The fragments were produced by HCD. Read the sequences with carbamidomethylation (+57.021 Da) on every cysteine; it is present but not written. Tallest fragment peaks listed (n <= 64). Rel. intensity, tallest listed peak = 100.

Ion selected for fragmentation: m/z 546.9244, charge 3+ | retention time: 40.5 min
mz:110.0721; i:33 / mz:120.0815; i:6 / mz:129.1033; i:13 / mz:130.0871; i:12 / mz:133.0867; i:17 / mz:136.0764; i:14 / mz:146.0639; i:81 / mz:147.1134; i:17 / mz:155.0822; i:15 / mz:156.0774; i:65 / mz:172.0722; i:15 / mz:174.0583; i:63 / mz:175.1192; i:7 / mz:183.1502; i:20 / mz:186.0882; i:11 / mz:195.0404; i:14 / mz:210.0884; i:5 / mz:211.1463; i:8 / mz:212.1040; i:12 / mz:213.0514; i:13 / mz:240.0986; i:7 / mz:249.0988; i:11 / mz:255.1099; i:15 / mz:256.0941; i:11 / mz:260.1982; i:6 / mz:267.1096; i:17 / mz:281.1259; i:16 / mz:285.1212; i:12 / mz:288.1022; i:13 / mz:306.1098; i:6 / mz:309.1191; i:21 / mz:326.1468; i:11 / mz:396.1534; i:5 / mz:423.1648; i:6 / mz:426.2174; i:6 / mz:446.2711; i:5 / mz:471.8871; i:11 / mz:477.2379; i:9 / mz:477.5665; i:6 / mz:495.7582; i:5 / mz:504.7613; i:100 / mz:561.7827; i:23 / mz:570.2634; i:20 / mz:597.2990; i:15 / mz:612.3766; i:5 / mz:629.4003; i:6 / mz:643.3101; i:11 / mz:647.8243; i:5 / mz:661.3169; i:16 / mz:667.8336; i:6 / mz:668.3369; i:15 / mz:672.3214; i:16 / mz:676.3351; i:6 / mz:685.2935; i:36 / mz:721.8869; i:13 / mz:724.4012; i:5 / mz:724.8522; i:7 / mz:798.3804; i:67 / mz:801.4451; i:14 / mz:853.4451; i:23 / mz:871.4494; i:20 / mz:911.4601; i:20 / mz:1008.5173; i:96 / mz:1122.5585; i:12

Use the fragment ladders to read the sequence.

The neutral mass of the precursor (m/z 546.9244, 3+) is 1637.751 Da.

We read the y series from the C-terminus, starting from water plus a proton (19.018):
y1 156.0774: +137.0596 = H
y2 285.1212: +129.0438 = E
y4 570.2634: +285.1422 = possibly E + R, or V + W
y5 685.2935: +115.0301 = D
y6 798.3804: +113.0869 = L/I
y7 911.4601: +113.0797 = L/I
y8 1008.5173: +97.0572 = P
y9 1122.5585: +114.0412 = N
Mass difference, last y ion to MH+: 516.20 = a stretch of undetermined residues

Take a proton (1.007) as the start and read the b series from the N-terminus:
b1 174.0583: +173.0510 = M with the terminal +42.01
b2 288.1022: +114.0439 = N

Given the precursor mass, the b ion at 288.1022 and the y ion at 1122.5585 break bonds that are 229.11 apart: possibly Q + T

Combined: [Acetyl]-MN{229.11}NPLLD{285.1422}EH. These steps give only the mass of each gap. Each L may be isoleucine.

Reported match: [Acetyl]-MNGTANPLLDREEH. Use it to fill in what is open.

The gap of 229.11 is GTA, calculated 229.106.
The gap of 285.1422 is RE, calculated 285.144.
Total: 1637.747 Da calculated, 1637.751 Da from the precursor.

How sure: 0.99
What each peak is:
- 504.7613: y8++
- 1008.5173: y8
- 146.0639: a1
- 798.3804: y6
- 156.0774: y1
- 174.0583: b1
- 685.2935: y5
- 110.0721: imm. H
- 561.7827: y9++
- 570.2634: y4
- 183.1502: int(PL-CO)
- 911.4601: y7
- 267.1096: y2-H2O
- 172.0722: int(NG)
- 597.2990: y10++
- 288.1022: b2
- 285.1212: y2
- 1122.5585: y9
- 212.1040: int(NP)
- 186.0882: int(AN)
- 211.1463: int(PL)
- 724.8522: y13-NH3++
- 676.3351: y12++
- 495.7582: y8-H2O++
- 724.4012: int(PLLDRE)
- 647.8243: y11++
- 396.1534: y3-H2O